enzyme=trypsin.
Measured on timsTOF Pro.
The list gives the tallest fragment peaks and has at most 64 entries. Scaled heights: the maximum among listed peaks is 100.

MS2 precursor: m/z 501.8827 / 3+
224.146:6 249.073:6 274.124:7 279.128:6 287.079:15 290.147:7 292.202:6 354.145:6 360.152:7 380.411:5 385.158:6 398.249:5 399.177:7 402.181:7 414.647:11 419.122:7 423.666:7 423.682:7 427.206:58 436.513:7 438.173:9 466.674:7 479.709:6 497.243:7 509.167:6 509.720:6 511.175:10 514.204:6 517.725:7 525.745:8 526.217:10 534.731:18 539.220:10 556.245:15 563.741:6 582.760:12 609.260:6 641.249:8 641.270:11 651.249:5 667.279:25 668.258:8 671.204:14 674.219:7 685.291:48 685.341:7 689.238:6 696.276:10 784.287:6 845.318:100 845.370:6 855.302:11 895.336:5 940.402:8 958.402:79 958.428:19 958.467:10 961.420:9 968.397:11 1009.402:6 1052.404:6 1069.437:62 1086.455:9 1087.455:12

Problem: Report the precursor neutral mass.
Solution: It comes to 1502.626 Da, via (m/z − 1.00728) × 3.

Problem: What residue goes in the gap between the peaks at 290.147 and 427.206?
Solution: The spacing of 137.059 matches histidine (H), whose residue mass is 137.059.

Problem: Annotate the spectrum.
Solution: 274.124 = int(C(+57.02)L); 287.079 = b3-H2O; 290.147 = y2; 402.181 = int(C(+57.02)LQ); 414.647 = y6-NH3^2+; 419.122 = int(C(+57.02)EE); 427.206 = y3; 479.709 = y7^2+; 511.175 = int(EEHD); 534.731 = y8-H2O^2+; 539.220 = y4-NH3; 556.245 = y4; 667.279 = y5-H2O; 668.258 = y5-NH3; 685.291 = y5; 845.318 = y6; 940.402 = y7-H2O; 958.402 = y7; 1069.437 = y8-NH3; 1086.455 = y8; 1087.455 = y8 iso1

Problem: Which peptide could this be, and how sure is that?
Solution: GSC(+57.02)LQLC(+57.02)EEHDR 99%

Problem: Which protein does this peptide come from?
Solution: Complement component 6, duplicate 2 (LOC116034818, A0A8D0AK54, Sander lucioperca), residues 61 to 72.